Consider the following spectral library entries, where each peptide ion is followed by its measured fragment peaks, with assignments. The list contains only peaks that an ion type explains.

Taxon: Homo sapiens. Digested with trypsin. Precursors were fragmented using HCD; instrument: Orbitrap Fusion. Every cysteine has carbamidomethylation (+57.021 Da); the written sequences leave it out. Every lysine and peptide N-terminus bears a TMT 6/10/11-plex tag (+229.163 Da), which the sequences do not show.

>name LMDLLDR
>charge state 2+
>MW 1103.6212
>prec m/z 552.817
MZ  relative abundance  label
157.107  4  y1-H2O
158.092  14  y1-NH3
175.118  100  y1
201.122  2  int(DL-CO)
229.118  5  int(DL)
230.169  35  cleaved tag
247.073  5  int(MD)
273.118  14  y2-NH3
290.144  5  y2
315.257  10  a1
343.253  14  b1
360.155  7  int(MDL)
386.201  5  y3-NH3
403.230  3  y3
446.298  2  a2
474.296  9  b2
516.311  43  y4
543.813  2  parent-H2O(2+)
589.319  68  b3
614.314  2  y5-NH3
631.341  4  y5
674.408  4  a4
702.405  29  b4
762.381  9  y6
787.492  2  a5
815.488  6  b5
930.506  17  b6
Confidence in the match: very strong

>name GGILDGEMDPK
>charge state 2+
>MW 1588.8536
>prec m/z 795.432
MZ  relative abundance  label
230.170  100  cleaved tag
287.191  14  b1
344.212  9  b2
376.276  20  y1
429.301  11  a3
455.319  7  y2-H2O
457.296  14  b3
473.327  100  y2
685.406  26  b5
871.478  11  b7
1117.537  40  b9
Confidence in the match: very strong

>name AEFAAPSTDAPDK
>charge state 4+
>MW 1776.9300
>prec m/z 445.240
MZ  relative abundance  label
120.081  64  imm F
157.097  21  int(PS-CO)
167.081  12  int(PS-H2O)
185.091  25  int(PS)
213.087  7  int(PD)
217.082  8  int(TD)
230.170  98  cleaved tag
273.214  7  a1
286.103  6  int(STD-H2O)
294.681  50  y3(2+)
301.206  11  b1
304.115  5  int(STD)
376.276  96  y1
401.166  33  int(PSTD)
402.253  11  a2
430.249  70  b2
472.203  13  int(PSTDA)
491.302  84  y2
549.322  23  a3
577.316  100  b3
588.355  69  y3
620.359  17  a4
648.355  89  b4
659.393  18  y4
691.399  8  a5
719.391  41  b5
774.414  6  y5
875.463  7  y6
962.505  4  y7
Confidence in the match: very strong

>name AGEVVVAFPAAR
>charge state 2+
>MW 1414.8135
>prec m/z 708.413
MZ  relative abundance  label
120.080  34  imm F
158.091  6  y1-NH3
175.118  46  y1
230.169  100  cleaved tag
240.133  6  int(PAA)
273.213  10  a1
301.206  11  b1
358.227  6  b2
397.220  16  y4-NH3
414.246  11  y4
459.278  9  a3
487.268  23  b3
561.312  5  y5
586.337  25  b4
632.346  8  y6
685.407  33  b5
731.412  8  y7
784.473  23  b6
830.490  9  y8
855.509  25  b7
929.561  9  y9
1002.578  10  b8
1115.615  16  y11
Confidence in the match: very strong

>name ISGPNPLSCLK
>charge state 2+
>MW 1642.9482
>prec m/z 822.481
MZ  relative abundance  label
230.170  100  cleaved tag
315.258  20  a1
343.254  22  b1
376.275  24  y1
402.292  6  a2
430.286  21  b2
487.307  12  b3
489.362  8  y2
649.388  10  y3
670.406  5  a5
698.403  19  b5
736.421  17  y4
813.968  6  parent-NH3(2+)
849.501  3  y5
908.541  6  b7
946.558  23  y6
1155.595  4  b9
1157.656  6  y8
1214.673  7  y9
1301.705  14  y10
Confidence in the match: very strong